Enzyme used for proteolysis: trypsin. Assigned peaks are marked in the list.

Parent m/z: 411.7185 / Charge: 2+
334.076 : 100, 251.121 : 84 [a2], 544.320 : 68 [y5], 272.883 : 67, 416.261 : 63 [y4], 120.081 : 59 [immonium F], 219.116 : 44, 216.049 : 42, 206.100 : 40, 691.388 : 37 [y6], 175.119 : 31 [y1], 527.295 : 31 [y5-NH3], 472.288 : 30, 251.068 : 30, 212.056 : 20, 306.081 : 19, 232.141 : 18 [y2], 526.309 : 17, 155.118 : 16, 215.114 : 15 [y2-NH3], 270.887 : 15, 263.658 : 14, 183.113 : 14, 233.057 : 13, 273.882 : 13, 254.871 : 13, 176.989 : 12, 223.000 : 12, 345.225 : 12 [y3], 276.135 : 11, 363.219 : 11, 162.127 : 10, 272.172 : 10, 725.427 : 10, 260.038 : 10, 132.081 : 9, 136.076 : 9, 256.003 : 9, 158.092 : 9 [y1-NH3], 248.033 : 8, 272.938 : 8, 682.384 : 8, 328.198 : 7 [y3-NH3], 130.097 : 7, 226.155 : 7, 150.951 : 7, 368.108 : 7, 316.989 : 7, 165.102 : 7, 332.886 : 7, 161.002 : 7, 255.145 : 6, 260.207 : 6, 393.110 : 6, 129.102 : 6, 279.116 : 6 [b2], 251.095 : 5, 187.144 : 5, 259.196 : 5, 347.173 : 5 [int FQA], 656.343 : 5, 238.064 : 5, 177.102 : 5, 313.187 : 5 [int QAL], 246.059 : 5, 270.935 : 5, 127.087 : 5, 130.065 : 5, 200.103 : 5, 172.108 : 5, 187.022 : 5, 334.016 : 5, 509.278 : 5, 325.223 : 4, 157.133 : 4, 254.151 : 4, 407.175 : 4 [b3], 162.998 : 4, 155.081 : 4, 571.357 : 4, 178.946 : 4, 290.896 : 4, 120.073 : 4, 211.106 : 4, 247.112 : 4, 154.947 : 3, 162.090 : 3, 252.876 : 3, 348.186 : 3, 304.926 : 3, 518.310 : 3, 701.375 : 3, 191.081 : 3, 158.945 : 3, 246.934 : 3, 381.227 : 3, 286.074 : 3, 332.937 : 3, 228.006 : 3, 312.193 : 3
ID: MFQALGR
How sure: 99%
Not ruled out: none close
PTMs: none
Formula: C36H59N11O9S
Share of listed intensity explained: 34%
Bond coverage: 6 of 6
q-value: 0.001
From protein: Bifunctional aspartate kinase/homoserine dehydrogenase I (GCM10007049_22320, A0A918UQS6)
Protein positions: 413-419
Stretches of unproven order: none